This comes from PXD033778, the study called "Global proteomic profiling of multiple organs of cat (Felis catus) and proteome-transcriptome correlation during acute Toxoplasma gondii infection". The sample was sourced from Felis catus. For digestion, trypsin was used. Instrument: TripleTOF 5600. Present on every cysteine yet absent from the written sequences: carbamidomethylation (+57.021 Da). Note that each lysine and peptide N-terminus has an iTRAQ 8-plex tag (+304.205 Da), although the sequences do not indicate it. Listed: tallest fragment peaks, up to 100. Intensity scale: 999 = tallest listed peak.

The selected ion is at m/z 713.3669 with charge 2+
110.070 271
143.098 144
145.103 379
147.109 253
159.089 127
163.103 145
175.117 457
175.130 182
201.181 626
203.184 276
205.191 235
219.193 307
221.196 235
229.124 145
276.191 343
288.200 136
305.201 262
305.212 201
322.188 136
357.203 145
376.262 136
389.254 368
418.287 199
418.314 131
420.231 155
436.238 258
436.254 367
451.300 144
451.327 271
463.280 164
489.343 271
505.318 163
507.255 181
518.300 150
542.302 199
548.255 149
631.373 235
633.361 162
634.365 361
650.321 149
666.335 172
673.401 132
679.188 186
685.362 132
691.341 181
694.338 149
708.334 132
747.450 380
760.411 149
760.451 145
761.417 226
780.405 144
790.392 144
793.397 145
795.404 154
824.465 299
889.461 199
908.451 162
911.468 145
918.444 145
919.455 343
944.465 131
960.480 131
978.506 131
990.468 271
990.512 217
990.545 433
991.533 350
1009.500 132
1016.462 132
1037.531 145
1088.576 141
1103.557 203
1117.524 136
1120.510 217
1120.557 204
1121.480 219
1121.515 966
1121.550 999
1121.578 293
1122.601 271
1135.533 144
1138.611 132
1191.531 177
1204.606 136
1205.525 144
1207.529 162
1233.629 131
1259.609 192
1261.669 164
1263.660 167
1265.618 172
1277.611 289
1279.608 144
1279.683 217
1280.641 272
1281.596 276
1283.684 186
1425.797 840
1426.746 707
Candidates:
  MTEELETLR	highly likely, 90%
Mods: only the fixed ones | Chemical formula: C53[13C]7H104N15[15N]O21S | Precursor error: -20.7 ppm | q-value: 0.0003 | Taxon: Felis catus | Order taken from the database: none
Assignments: 175.117 is y1, 288.200 is y2, 305.212 is whole tag, 389.254 is y3, 436.238 is y7-H2O^2, 436.254 is b1, 518.300 is y4, 631.373 is y5, 666.335 is b3, 760.411 is y6, 889.461 is y7, 990.512 is y8, 1037.531 is b6, 1120.557 is b7-H2O, 1233.629 is b8-H2O